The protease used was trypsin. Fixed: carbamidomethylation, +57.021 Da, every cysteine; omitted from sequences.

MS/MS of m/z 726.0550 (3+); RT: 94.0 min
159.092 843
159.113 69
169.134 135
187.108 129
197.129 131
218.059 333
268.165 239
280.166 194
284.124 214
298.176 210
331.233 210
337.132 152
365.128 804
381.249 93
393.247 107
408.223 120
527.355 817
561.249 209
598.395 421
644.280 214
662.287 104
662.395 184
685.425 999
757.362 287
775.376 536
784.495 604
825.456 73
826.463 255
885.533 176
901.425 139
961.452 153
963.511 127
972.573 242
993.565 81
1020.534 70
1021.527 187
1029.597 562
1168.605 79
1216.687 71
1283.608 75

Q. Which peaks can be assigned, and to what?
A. y7 at 685.425 | imm. W at 159.092 | y5 at 527.355 | b3 at 365.128 | y8 at 784.495 | y11 at 1029.597 | b7 at 775.376 | y6 at 598.395 | b2 at 218.059 | b7-H2O at 757.362 | y10 at 972.573 | APV internal at 268.165 | b6-H2O at 644.280 | y3 at 331.233 | PVT internal at 298.176 | b5 at 561.249 | PVT-H2O internal at 280.166 | y9 at 885.533 | b8 at 961.452 | a3 at 337.132 | PV-CO internal at 169.134 | PV internal at 197.129 | SV internal at 187.108 | b6 at 662.287 | PVAL internal at 381.249 | SV-CO internal at 159.113

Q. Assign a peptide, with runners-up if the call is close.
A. CGFPVTLWSVGSTVSAPVALK
Confidence in the match: 0.99

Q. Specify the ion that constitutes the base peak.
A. Peak m/z 685.425 -> y7: the last 7 residues (SAPVALK), charge 1+.